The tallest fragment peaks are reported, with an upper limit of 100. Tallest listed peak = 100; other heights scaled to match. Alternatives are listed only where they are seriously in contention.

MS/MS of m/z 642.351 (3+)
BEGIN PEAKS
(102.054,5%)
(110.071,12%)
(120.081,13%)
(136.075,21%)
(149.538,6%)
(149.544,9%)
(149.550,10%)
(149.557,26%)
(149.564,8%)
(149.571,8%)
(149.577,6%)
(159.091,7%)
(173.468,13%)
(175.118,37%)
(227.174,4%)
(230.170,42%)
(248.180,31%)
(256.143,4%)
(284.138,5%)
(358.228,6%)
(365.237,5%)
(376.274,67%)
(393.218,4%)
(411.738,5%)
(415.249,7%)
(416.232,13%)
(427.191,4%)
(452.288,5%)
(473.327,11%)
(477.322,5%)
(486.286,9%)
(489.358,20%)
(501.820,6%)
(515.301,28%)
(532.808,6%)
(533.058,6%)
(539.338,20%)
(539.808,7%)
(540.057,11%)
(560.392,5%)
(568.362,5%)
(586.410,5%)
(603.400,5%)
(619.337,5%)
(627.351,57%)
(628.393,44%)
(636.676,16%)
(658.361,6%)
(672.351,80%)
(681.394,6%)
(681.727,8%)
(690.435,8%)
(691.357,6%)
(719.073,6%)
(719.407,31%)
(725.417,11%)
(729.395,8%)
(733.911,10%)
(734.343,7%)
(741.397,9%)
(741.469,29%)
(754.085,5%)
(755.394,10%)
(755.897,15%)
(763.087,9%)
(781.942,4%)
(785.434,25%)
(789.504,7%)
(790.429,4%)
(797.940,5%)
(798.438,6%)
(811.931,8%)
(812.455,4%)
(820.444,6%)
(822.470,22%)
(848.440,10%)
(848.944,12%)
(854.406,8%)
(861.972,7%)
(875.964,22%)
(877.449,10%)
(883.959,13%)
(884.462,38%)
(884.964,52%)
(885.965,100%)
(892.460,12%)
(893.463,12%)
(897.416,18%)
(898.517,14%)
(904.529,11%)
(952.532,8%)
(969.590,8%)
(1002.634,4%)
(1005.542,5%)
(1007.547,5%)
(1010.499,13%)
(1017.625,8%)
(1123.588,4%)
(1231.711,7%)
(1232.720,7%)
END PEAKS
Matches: unidentified
Precursor neutral mass: 1924.031 Da

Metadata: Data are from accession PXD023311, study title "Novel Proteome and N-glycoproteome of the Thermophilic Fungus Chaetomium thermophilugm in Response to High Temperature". This one is from Thermochaetoides thermophila. Experimental condition: strain: CGMCC 3.17990; material: mycelium; medium: CCM medium; time: 3 days growth; temperature: 30, 50 and 55 °C mixed in one TMT set; fraction: 16. Digestion enzyme: trypsin. Setup: Q Exactive Plus, HCD.